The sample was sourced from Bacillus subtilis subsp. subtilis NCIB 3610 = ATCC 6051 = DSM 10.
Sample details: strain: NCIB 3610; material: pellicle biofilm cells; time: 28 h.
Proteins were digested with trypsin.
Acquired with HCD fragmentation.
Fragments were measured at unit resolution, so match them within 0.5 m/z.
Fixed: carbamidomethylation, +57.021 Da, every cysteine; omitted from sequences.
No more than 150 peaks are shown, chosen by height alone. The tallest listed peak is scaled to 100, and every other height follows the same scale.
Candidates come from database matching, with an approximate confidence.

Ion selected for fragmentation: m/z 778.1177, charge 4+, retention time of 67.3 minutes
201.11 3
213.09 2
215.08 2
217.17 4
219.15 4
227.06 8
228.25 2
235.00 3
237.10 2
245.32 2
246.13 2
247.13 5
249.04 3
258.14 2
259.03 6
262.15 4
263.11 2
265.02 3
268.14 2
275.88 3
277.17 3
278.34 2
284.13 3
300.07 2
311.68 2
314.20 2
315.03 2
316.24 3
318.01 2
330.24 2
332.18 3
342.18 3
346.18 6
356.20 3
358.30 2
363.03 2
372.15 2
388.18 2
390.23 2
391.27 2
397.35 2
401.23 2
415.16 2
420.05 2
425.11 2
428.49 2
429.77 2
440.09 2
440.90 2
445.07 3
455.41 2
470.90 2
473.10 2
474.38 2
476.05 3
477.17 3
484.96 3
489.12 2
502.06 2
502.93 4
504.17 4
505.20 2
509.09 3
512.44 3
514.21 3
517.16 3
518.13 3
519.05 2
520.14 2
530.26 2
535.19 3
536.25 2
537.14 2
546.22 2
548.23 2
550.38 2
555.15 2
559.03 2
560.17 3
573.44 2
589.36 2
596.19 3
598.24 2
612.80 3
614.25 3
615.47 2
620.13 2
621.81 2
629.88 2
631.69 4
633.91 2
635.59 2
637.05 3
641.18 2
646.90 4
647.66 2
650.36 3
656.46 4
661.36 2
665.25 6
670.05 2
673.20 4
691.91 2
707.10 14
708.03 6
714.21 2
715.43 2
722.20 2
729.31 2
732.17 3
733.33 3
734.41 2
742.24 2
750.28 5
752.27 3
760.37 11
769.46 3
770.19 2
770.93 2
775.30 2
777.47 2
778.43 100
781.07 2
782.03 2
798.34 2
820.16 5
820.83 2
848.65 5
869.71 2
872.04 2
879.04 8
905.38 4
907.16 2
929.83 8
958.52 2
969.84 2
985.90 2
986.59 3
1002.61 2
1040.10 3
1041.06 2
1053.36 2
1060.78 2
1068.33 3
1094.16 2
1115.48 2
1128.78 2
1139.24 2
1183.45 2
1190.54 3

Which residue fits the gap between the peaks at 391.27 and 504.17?
The difference is 112.90, which corresponds to leucine or isoleucine (L/I), residue mass 113.08.

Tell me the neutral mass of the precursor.
Applying (m/z − 1.00728) × 4 yields 3108.442 Da.

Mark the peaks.
277.17 b2, 391.27 y3, 504.17 y4, 673.20 b6-H2O, 707.10 y11++, 820.16 y13++, 848.65 y14++

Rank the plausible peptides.
EM(ox)EDLGFSDFNLGPEPEFFLFKLDEK, probability 0.99

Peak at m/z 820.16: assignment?
Ion: y13++. m/z: 820.16. Corresponds to the last 13 residues (PEPEFFLFKLDEK), charge 2+.

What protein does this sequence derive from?
Glutamine synthetase (glnA, P12425), residues 118 to 143.

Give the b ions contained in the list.
b2.